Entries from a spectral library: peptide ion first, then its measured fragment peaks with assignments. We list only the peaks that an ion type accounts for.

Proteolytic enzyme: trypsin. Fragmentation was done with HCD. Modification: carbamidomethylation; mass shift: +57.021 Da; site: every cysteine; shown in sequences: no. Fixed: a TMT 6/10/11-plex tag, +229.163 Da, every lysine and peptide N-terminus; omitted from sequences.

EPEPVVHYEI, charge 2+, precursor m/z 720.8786
MZ:110.070; ab:1000; ann:imm(H)
MZ:136.075; ab:87; ann:imm(Y)
MZ:169.132; ab:38; ann:int. PV-CO
MZ:197.127; ab:36; ann:int. PV
MZ:209.138; ab:25; ann:int. VH-CO
MZ:227.101; ab:36; ann:int. PE
MZ:230.169; ab:86; ann:whole tag
MZ:237.133; ab:42; ann:int. VH
MZ:243.132; ab:23; ann:y2-H2O
MZ:265.117; ab:51; ann:int. YE-CO
MZ:273.133; ab:80; ann:int. HY-CO
MZ:293.111; ab:39; ann:int. YE
MZ:296.195; ab:19; ann:int. PVV
MZ:301.128; ab:97; ann:int. HY
MZ:324.153; ab:21; ann:int. PEP
MZ:331.216; ab:71; ann:a1
MZ:359.210; ab:212; ann:b1
MZ:400.196; ab:18; ann:int. VHY
MZ:412.159; ab:51; ann:int. HYE-H2O
MZ:423.221; ab:27; ann:int. PEPV
MZ:430.169; ab:19; ann:int. HYE
MZ:456.263; ab:26; ann:b2
MZ:509.279; ab:28; ann:b7^2
MZ:522.289; ab:12; ann:int. PEPVV
MZ:557.310; ab:42; ann:a3
MZ:561.263; ab:28; ann:y4
MZ:585.304; ab:323; ann:b3
MZ:682.356; ab:62; ann:b4
MZ:753.429; ab:174; ann:a5
MZ:781.423; ab:392; ann:b5
MZ:852.496; ab:89; ann:a6
MZ:853.499; ab:91; ann:a6 M+1
MZ:880.491; ab:310; ann:b6
MZ:881.494; ab:337; ann:b6 M+1
Reliability: confident, 99%

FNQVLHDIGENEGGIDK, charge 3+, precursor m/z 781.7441
MZ:110.070; ab:1000; ann:imm(H)
MZ:120.080; ab:138; ann:imm(F)
MZ:216.097; ab:33; ann:int. EN-CO
MZ:223.154; ab:35; ann:int. LH-CO
MZ:226.081; ab:59; ann:int. EN-H2O
MZ:230.169; ab:616; ann:whole tag
MZ:244.091; ab:46; ann:int. EN
MZ:251.149; ab:52; ann:int. LH
MZ:253.091; ab:335; ann:int. HD
MZ:366.175; ab:132; ann:int. LHD
MZ:376.273; ab:658; ann:y1
MZ:377.236; ab:86; ann:b1
MZ:484.776; ab:117; ann:b6^2
MZ:491.277; ab:114; ann:b2
MZ:491.303; ab:206; ann:y2
MZ:533.778; ab:37; ann:b7-NH3^2
MZ:542.289; ab:532; ann:b7^2
MZ:591.341; ab:189; ann:a3
MZ:598.829; ab:41; ann:b8^2
MZ:604.383; ab:54; ann:y3
MZ:619.335; ab:818; ann:b3
MZ:627.341; ab:52; ann:b9^2
MZ:661.404; ab:122; ann:y4
MZ:690.408; ab:219; ann:a4
MZ:700.414; ab:90; ann:y5-H2O
MZ:718.401; ab:753; ann:b4
MZ:803.493; ab:61; ann:a5
MZ:829.455; ab:50; ann:y6-H2O
MZ:831.486; ab:677; ann:b5
MZ:847.466; ab:75; ann:y6
MZ:961.511; ab:96; ann:y7
MZ:1083.571; ab:65; ann:b7
MZ:1147.573; ab:100; ann:y9
MZ:1260.656; ab:33; ann:y10
Reliability: confident, 99%

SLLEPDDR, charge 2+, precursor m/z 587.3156
MZ:112.086; ab:60; ann:imm(R-NH3)
MZ:157.107; ab:21; ann:y1-H2O
MZ:158.091; ab:133; ann:y1-NH3
MZ:175.118; ab:795; ann:y1
MZ:185.091; ab:29; ann:int. PD-CO
MZ:213.086; ab:79; ann:int. PD
MZ:227.174; ab:21; ann:int. LL
MZ:230.169; ab:382; ann:whole tag
MZ:243.132; ab:23; ann:int. LE
MZ:272.133; ab:20; ann:y2-H2O
MZ:273.118; ab:120; ann:y2-NH3
MZ:289.205; ab:80; ann:a1
MZ:290.144; ab:1000; ann:y2
MZ:317.200; ab:295; ann:b1
MZ:328.112; ab:71; ann:int. PDD
MZ:388.145; ab:41; ann:y3-NH3
MZ:402.289; ab:126; ann:a2
MZ:412.273; ab:27; ann:b2-H2O
MZ:430.284; ab:396; ann:b2
MZ:485.196; ab:166; ann:y4-NH3
MZ:502.222; ab:293; ann:y4
MZ:515.372; ab:79; ann:a3
MZ:543.366; ab:386; ann:b3
MZ:631.264; ab:29; ann:y5
MZ:644.413; ab:111; ann:a4
MZ:672.408; ab:459; ann:b4
MZ:744.346; ab:71; ann:y6
MZ:857.429; ab:44; ann:y7
MZ:884.485; ab:182; ann:b6
MZ:999.518; ab:45; ann:b7
Reliability: confident, 99%

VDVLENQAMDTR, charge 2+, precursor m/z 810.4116
MZ:112.086; ab:39; ann:imm(R-NH3)
MZ:158.091; ab:79; ann:y1-NH3
MZ:175.118; ab:209; ann:y1
MZ:215.113; ab:19; ann:int. NQ-CO
MZ:230.169; ab:465; ann:whole tag
MZ:243.107; ab:45; ann:int. NQ
MZ:258.155; ab:18; ann:y2-H2O
MZ:259.139; ab:74; ann:y2-NH3
MZ:276.165; ab:1000; ann:y2
MZ:301.242; ab:128; ann:a1
MZ:314.145; ab:27; ann:int. NQA
MZ:329.237; ab:119; ann:b1
MZ:374.165; ab:26; ann:y3-NH3
MZ:391.191; ab:26; ann:y3
MZ:444.263; ab:536; ann:b2
MZ:505.203; ab:18; ann:y4-NH3
MZ:515.336; ab:51; ann:a3
MZ:543.330; ab:255; ann:b3
MZ:593.267; ab:29; ann:y5
MZ:628.418; ab:33; ann:a4
MZ:656.414; ab:262; ann:b4
MZ:721.325; ab:22; ann:y6
MZ:757.458; ab:36; ann:a5
MZ:785.455; ab:228; ann:b5
MZ:818.340; ab:34; ann:y7-NH3
MZ:835.367; ab:99; ann:y7
MZ:871.503; ab:20; ann:a6
MZ:899.497; ab:130; ann:b6
MZ:964.408; ab:56; ann:y8
MZ:999.561; ab:31; ann:a7
MZ:1027.556; ab:87; ann:b7
MZ:1077.491; ab:91; ann:y9
MZ:1081.564; ab:20; ann:b8-NH3
MZ:1098.590; ab:67; ann:b8
MZ:1176.559; ab:186; ann:y10
MZ:1274.559; ab:21; ann:y11-NH3
MZ:1291.585; ab:133; ann:y11
MZ:1327.632; ab:23; ann:b10-NH3
MZ:1344.657; ab:75; ann:b10
Reliability: confident, 99%

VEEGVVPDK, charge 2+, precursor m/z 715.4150
MZ:230.169; ab:1000; ann:whole tag
MZ:286.138; ab:23; ann:int. EGV
MZ:301.242; ab:234; ann:a1
MZ:316.112; ab:31; ann:int. EEG
MZ:329.237; ab:220; ann:b1
MZ:344.211; ab:21; ann:y4^2
MZ:376.273; ab:615; ann:y1
MZ:415.179; ab:30; ann:int. EEGV
MZ:430.284; ab:74; ann:a2
MZ:458.278; ab:214; ann:b2
MZ:491.299; ab:41; ann:y2
MZ:559.324; ab:73; ann:a3
MZ:587.319; ab:150; ann:b3
MZ:588.352; ab:725; ann:y3
MZ:644.340; ab:368; ann:b4
MZ:687.419; ab:147; ann:y4
MZ:743.408; ab:520; ann:b5
MZ:786.486; ab:20; ann:y5
MZ:814.481; ab:54; ann:a6
MZ:842.475; ab:296; ann:b6
MZ:972.549; ab:28; ann:y7
MZ:1054.553; ab:63; ann:b8
MZ:1101.592; ab:31; ann:y8
Reliability: confident, 99%

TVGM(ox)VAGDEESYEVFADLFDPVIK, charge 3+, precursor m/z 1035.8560
MZ:120.080; ab:171; ann:imm(F)
MZ:136.075; ab:429; ann:imm(Y)
MZ:169.132; ab:67; ann:int. PV-CO
MZ:197.127; ab:53; ann:int. PV
MZ:201.122; ab:56; ann:int. EV-CO
MZ:219.111; ab:35; ann:int. FA
MZ:219.148; ab:36; ann:int. VF-CO
MZ:223.106; ab:91; ann:int. SY-CO
MZ:229.117; ab:37; ann:int. EV
MZ:230.169; ab:133; ann:whole tag
MZ:244.091; ab:36; ann:int. AGD
MZ:245.075; ab:43; ann:int. DE
MZ:247.142; ab:37; ann:int. VF
MZ:251.101; ab:63; ann:int. SY
MZ:259.091; ab:43; ann:int. EE
MZ:293.111; ab:99; ann:int. YE
MZ:302.096; ab:47; ann:int. GDE
MZ:331.216; ab:44; ann:b1
MZ:334.137; ab:120; ann:int. FAD
MZ:376.185; ab:27; ann:int. EVF
MZ:376.273; ab:345; ann:y1
MZ:380.142; ab:51; ann:int. ESY
MZ:430.283; ab:79; ann:b2
MZ:431.138; ab:31; ann:int. GDEE
MZ:487.305; ab:44; ann:b3
MZ:489.356; ab:273; ann:y2
MZ:570.341; ab:44; ann:b4-CH4SO
MZ:588.424; ab:58; ann:y3
MZ:634.338; ab:182; ann:b4
MZ:669.408; ab:55; ann:b5-CH4SO
MZ:685.475; ab:1000; ann:y4
MZ:705.410; ab:42; ann:a5
MZ:733.405; ab:291; ann:b5
MZ:740.444; ab:63; ann:b6-CH4SO
MZ:800.501; ab:190; ann:y5
MZ:804.442; ab:315; ann:b6
MZ:861.463; ab:109; ann:b7
MZ:912.491; ab:81; ann:b8-CH4SO
MZ:947.568; ab:148; ann:y6
MZ:976.489; ab:175; ann:b8
MZ:1041.533; ab:39; ann:b9-CH4SO
MZ:1060.653; ab:34; ann:y7
MZ:1105.531; ab:96; ann:b9
MZ:1170.575; ab:51; ann:b10-CH4SO
MZ:1175.678; ab:38; ann:y8
MZ:1234.572; ab:124; ann:b10
MZ:1246.715; ab:30; ann:y9
MZ:1257.605; ab:40; ann:b11-CH4SO
MZ:1303.593; ab:166; ann:b11-H2O
MZ:1321.604; ab:100; ann:b11
MZ:1549.709; ab:40; ann:b13-CH4SO
MZ:1550.712; ab:44; ann:b13-CH4SO M+1
MZ:1613.707; ab:49; ann:b13
MZ:1614.710; ab:55; ann:b13 M+1
Reliability: confident, 99%